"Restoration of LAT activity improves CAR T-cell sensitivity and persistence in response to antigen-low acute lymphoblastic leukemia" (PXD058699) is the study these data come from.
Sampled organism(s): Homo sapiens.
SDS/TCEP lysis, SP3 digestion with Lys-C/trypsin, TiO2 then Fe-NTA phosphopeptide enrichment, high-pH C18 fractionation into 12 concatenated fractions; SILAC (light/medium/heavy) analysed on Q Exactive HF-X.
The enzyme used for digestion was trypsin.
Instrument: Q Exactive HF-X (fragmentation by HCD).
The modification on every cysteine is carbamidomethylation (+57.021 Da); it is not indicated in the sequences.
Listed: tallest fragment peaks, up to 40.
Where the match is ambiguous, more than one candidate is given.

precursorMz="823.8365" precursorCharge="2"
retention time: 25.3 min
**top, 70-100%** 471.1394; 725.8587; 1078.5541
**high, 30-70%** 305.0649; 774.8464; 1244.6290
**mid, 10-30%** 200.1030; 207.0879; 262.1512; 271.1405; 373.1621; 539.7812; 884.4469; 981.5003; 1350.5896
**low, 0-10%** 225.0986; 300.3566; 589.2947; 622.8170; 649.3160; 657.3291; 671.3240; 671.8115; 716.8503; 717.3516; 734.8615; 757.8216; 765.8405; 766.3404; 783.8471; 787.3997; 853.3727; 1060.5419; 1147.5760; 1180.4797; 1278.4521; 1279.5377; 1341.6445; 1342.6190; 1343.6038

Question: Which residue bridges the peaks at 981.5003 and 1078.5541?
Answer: Measured gap 97.0538 versus residue mass 97.0528: a match to proline (P).

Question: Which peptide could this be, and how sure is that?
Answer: HS[Phospho]PS[Phospho]PPPPTPTESR
Estimated confidence: 99%

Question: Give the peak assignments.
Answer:
mz,ion
207.0879,b2-H3PO4
262.1512,y2
305.0649,b2
471.1394,b4-H3PO4
539.7812,y10^2
589.2947,y5
622.8170,y12-H3PO4^2
671.8115,y12^2
774.8464,p-H3PO4^2
787.3997,y7
884.4469,y8
981.5003,y9
1060.5419,y10-H2O
1078.5541,y10
1147.5760,y11-H3PO4
1244.6290,y12-H3PO4